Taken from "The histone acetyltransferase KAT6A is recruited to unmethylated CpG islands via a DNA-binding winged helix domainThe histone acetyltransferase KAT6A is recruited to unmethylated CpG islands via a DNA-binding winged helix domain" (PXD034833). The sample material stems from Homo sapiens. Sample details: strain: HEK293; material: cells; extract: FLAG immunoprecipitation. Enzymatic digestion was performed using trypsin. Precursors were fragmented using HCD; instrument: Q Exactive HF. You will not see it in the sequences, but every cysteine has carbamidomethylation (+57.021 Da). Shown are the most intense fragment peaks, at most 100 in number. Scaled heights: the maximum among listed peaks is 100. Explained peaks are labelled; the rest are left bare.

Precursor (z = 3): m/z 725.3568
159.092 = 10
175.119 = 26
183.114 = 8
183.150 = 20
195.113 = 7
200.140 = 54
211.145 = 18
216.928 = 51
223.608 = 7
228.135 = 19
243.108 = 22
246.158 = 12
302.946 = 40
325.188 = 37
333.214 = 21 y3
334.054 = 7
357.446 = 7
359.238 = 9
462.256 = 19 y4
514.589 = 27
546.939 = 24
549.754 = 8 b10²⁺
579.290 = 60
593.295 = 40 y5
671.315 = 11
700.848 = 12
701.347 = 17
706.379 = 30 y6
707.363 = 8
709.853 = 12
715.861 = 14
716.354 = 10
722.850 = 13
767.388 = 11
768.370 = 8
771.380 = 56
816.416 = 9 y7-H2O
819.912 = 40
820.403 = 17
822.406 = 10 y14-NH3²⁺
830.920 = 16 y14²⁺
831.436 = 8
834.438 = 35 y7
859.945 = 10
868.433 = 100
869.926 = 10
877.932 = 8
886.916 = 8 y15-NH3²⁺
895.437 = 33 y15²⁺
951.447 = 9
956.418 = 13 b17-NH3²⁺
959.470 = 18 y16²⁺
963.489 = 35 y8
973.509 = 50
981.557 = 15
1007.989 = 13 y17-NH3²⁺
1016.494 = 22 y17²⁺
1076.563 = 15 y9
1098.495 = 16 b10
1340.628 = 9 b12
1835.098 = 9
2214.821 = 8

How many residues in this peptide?
Its length is 19 residues.

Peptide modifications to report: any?
No modification to report.

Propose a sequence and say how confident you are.
AANQEQRANDLEQIMESVK
Reliability: very strong

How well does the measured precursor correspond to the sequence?
Computed m/z 725.3551, giving +2.4 ppm error.